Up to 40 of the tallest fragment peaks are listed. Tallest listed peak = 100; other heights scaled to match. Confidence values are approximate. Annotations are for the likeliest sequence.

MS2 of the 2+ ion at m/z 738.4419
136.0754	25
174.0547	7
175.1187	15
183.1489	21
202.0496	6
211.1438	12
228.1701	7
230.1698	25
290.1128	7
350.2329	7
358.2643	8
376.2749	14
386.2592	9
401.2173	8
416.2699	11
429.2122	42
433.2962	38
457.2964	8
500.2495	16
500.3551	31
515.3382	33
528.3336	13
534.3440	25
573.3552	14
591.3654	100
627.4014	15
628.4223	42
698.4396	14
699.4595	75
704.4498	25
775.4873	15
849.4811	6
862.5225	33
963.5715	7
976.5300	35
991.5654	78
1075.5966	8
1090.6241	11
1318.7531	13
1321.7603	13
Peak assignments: 136.08 (Y immonium), 175.12 (y1), 230.17 (cleaved tag), 358.26 (a2), 386.26 (b2), 457.30 (b3), 500.36 (y4), 528.33 (b4), 627.40 (b5), 698.44 (b6), 849.48 (y7), 976.53 (b8), 1075.60 (b9), 1090.62 (y10)
Peptide call: (+229.16)-GVAAVAYN(+0.98)VLLR (0.98)
Mods: a TMT 6/10/11-plex tag on the N-terminus and deamidation on N8
Formula: C65[13C]4H115N16[15N]O18
Calculated mass: 1474.8711 Da
Precursor error: -1.2 ppm
Matched intensity: 25%
Bond coverage: 8 of 11
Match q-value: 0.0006
Protein: Mitochondrial outer membrane protein porin (CTHT_0063120, G0SEB1)
Taxon: Chaetomium thermophilum
Observed mass: 1474.869 Da

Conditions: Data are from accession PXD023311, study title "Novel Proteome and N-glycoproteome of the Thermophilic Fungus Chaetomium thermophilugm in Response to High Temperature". The sample was prepared from Thermochaetoides thermophila. Recorded for this sample: strain: CGMCC 3.17990; material: mycelium; medium: CCM medium; time: 3 days growth; temperature: 30, 50 and 55 °C mixed in one TMT set; fraction: 3. Proteins were proteolysed with trypsin. Instrument: Q Exactive Plus, HCD.